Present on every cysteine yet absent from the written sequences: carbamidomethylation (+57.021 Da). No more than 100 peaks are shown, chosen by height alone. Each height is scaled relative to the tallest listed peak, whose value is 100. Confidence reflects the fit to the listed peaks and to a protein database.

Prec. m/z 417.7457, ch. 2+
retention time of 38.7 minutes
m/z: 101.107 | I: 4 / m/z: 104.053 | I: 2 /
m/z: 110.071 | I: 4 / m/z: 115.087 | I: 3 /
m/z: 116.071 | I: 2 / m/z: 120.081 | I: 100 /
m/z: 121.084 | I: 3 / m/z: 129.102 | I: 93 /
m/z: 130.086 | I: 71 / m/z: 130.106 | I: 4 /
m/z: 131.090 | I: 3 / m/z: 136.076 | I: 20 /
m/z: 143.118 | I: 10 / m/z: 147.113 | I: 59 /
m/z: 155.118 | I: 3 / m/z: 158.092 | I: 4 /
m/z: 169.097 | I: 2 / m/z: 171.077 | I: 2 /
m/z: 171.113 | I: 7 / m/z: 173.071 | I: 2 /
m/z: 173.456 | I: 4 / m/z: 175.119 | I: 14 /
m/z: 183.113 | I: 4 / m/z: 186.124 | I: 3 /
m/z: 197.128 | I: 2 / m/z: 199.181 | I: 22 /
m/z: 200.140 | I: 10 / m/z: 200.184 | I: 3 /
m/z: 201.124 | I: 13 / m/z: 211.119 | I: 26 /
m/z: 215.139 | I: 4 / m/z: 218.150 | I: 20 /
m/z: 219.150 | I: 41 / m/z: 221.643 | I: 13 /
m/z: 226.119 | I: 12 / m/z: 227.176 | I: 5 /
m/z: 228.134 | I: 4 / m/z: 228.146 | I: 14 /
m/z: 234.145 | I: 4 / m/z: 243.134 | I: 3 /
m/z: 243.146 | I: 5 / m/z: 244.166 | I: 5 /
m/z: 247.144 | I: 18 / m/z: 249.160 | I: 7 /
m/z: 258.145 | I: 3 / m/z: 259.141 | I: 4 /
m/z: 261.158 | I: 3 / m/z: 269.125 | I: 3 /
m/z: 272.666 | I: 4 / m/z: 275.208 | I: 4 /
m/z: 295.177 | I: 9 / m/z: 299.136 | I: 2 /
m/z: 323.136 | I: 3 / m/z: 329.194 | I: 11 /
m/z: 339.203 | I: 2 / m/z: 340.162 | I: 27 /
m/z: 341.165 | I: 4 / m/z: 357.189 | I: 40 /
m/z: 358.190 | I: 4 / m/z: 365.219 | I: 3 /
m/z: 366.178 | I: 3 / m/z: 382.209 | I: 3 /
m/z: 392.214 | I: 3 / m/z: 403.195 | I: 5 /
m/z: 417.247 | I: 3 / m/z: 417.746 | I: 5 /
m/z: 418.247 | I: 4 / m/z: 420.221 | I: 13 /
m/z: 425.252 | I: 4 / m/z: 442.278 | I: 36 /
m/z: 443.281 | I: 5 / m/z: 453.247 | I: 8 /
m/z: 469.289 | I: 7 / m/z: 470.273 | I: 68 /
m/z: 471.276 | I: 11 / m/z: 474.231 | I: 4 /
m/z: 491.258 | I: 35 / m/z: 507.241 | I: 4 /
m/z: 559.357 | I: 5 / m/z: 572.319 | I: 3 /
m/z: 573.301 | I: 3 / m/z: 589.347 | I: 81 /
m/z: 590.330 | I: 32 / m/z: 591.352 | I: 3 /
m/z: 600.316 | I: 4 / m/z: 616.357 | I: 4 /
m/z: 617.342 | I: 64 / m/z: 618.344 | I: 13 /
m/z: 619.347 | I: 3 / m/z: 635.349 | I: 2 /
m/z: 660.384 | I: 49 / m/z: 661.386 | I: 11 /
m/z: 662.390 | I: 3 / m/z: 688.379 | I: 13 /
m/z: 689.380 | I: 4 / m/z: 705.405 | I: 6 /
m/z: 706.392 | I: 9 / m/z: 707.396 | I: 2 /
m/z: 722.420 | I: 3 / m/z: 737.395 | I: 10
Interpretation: ARELFAK - 99%
Mods: none
Calculated monoisotopic mass: 833.4759 Da
Intensity explained: 68%
Cleavages seen: 5 of 6
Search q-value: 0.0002
Protein: Peptidase C26 (HMPREF0397_1539, D5REA4)
Stretches of unproven order: A1-R2
Annotation: 147.113 y(1); 218.150 y(2); 365.219 y(3); 228.146 b(2); 357.189 b(3); 470.273 b(4); 617.342 b(5); 688.379 b(6); 129.102 y(1)-H2O; 130.086 y(1)-NH3; 200.140 y(2)-H2O; 201.124 y(2)-NH3; 211.119 b(2)-NH3; 340.162 b(3)-NH3; 453.247 b(4)-NH3; 600.316 b(5)-NH3; 329.194 a(3); 442.278 a(4); 589.347 a(5); 660.384 a(6); 417.746 p²⁺; 215.139 EL-CO internal; 243.134 EL internal; 261.158 LF internal; 101.107 imm(K); 120.081 imm(F); 121.084 imm(F) iso1; 130.106 y(1)-H2O iso1; 131.090 y(1)-NH3 iso1; 341.165 b(3)-NH3 iso1; 358.190 b(3) iso1; 418.247 p²⁺ iso1; 443.281 a(4) iso1; 471.276 b(4) iso1; 618.344 b(5) iso1; 619.347 b(5) iso2; 661.386 a(6) iso1; 662.390 a(6) iso2; 689.380 b(6) iso1

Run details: Source species: Fusobacterium nucleatum subsp. nucleatum ATCC 23726. The study maps transcript 5' and 3' ends in Fusobacterium nucleatum and characterises FoxJ, a sigma E-dependent small RNA. Proteomics compared cells overexpressing FoxJ from a plasmid with empty-plasmid controls, by analysis of an excised SDS gel band and by label-free total proteome analysis. Sample conditions: strain: ATCC 23726; material: cells; genome: NZ_CP028109.1. Digestion was done with trypsin. Fragmentation: HCD; instrument: Orbitrap Fusion.